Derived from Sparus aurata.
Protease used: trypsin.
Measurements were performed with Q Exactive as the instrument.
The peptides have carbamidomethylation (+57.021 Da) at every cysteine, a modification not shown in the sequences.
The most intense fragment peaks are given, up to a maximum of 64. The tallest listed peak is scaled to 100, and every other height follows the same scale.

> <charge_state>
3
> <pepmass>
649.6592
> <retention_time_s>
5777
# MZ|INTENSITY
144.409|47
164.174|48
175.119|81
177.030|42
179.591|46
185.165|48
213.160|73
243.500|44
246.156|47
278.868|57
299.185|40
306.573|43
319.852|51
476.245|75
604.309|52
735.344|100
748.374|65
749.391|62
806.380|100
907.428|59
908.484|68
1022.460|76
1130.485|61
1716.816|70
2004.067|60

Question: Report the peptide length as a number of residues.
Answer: The peptide is 18 residues long.

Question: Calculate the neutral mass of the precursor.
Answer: 1945.956 Da, the result of (m/z minus 1.00728) times 3.

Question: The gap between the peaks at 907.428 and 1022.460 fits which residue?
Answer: That is a gap of 115.032, so it matches aspartate (D) (residue mass 115.027).

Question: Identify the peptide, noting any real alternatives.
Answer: VLNYAPGPLDTAMQTEAR, confident

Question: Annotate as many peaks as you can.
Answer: 175.119 = y1, 246.156 = y2, 476.245 = y4, 604.309 = y5, 735.344 = y6, 806.380 = y7, 907.428 = y8, 1022.460 = y9, 213.160 = b2, 179.591 = y3-NH3++, 1716.816 = y16-H2O, 908.484 = b9-NH3, 185.165 = a2